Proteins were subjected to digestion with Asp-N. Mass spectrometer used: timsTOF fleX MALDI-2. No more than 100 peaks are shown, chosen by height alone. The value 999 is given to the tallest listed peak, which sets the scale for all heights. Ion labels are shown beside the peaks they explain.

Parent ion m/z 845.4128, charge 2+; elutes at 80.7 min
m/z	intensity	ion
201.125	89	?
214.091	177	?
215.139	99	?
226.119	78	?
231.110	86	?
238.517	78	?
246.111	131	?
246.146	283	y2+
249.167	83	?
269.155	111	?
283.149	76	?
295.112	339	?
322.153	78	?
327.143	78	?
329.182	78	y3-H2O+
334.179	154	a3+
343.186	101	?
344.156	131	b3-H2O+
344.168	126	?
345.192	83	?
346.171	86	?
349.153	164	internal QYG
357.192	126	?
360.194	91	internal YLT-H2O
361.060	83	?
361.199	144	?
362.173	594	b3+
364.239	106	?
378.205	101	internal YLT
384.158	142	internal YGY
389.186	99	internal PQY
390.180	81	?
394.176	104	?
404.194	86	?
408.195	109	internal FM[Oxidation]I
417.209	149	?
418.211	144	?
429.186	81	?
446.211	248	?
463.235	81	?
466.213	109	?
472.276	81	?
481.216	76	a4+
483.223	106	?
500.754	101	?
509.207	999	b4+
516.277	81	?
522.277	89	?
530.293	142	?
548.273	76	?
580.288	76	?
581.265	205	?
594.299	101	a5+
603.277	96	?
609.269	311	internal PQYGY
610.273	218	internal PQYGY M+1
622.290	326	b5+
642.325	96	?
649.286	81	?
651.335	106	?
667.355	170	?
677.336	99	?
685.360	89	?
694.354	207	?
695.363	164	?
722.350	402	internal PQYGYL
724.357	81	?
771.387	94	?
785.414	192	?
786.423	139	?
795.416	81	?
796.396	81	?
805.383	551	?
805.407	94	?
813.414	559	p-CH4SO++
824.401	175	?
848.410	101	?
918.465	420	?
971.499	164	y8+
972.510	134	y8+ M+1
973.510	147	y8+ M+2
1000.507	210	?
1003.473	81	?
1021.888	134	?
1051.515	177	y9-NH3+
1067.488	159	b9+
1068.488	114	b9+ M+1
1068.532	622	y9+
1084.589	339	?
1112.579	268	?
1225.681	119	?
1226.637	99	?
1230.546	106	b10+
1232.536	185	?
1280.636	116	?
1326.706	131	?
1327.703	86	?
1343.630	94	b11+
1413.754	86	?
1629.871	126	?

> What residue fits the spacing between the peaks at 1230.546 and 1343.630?
The separation is 113.084, consistent with leucine or isoleucine (L/I) at residue mass 113.084.

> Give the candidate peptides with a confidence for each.
DVFM[Oxidation]IPQYGYLTLN
Confidence: 0.99

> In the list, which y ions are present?
y2, y8 and y9.

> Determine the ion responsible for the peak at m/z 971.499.
m/z 971.499 is y8+: the last 8 residues (QYGYLTLN), charge 1+.

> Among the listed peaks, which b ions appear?
b3, b4, b5, b9, b10 and b11.

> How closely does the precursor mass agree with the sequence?
m/z (calc) = 845.4133; error = -0.6 ppm.